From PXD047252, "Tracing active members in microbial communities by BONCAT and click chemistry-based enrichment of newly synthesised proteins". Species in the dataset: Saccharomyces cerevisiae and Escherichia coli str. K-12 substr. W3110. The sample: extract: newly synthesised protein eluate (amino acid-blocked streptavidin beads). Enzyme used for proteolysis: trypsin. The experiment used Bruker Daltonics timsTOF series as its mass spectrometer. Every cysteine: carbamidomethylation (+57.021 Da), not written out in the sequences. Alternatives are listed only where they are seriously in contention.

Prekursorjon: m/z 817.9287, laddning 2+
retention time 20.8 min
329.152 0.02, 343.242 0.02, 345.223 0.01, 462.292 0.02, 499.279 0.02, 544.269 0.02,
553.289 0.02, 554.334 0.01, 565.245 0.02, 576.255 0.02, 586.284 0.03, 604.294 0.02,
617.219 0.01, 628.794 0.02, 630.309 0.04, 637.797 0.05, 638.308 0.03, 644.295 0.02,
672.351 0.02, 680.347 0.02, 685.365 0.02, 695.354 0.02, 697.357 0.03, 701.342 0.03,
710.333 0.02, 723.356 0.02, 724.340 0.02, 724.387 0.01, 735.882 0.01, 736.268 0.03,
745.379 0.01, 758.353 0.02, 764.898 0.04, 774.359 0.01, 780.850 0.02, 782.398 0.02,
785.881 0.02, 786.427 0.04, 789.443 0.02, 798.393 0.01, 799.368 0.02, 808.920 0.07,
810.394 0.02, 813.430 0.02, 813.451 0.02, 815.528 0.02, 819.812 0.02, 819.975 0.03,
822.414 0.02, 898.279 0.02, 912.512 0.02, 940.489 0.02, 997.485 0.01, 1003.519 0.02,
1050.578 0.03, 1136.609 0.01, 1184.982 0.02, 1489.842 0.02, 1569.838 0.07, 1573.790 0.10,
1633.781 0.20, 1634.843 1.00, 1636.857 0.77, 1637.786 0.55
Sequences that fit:
* AGIQESHVHDVTITK: likely
Precursor neutral mass: 1633.843 Da
Labelled peaks: 462.29 y4 | 586.28 b6 | 697.36 y12^2 | 735.88 b14-18^2 | 745.38 y13-17^2 | 782.40 y14^2 | 808.92 parent-18^2 | 813.45 y7 | 822.41 b8 | 912.51 y8 | 1136.61 y10 | 1634.84 parent